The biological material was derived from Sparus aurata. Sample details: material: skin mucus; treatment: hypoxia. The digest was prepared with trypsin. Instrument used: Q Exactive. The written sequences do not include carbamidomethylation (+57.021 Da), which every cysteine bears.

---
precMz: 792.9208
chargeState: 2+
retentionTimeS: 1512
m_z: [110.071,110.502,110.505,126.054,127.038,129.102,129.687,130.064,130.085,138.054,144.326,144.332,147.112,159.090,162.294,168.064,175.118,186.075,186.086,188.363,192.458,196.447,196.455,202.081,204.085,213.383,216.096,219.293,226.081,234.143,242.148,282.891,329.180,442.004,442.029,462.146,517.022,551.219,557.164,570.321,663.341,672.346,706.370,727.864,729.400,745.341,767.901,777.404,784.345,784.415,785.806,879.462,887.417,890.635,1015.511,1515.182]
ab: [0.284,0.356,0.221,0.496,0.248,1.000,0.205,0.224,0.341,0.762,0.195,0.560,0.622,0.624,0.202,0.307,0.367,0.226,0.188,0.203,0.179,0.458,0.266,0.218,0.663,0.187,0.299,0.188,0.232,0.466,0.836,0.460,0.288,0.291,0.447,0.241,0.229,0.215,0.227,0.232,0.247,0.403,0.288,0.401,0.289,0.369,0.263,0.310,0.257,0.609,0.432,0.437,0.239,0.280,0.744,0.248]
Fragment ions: 110.071 = Imm-H; 129.102 = y1-H2O; 130.085 = y1-NH3; 147.112 = y1; 216.096 = internal AGS; 234.143 = y2; 242.148 = b2; 329.180 = b3; 570.321 = b5; 663.341 = y14-H2O^2; 672.346 = y14^2; 706.370 = y8; 727.864 = y15-NH3^2; 777.404 = y9; 879.462 = b8; 1015.511 = y11
Best match: IQSQIHTAVAGSSASK 0.90
Modifications: none | Formula: C66H113N21O24 | Protein match: Interferon regulatory factor 2 binding protein 1 (irf2bp1, A0A671VB15) | Organism: Sparus aurata | Neutral mass: 1583.827 Da | Order taken from the database: I1-Q2, Q4-I5, H6-T7, V9-A14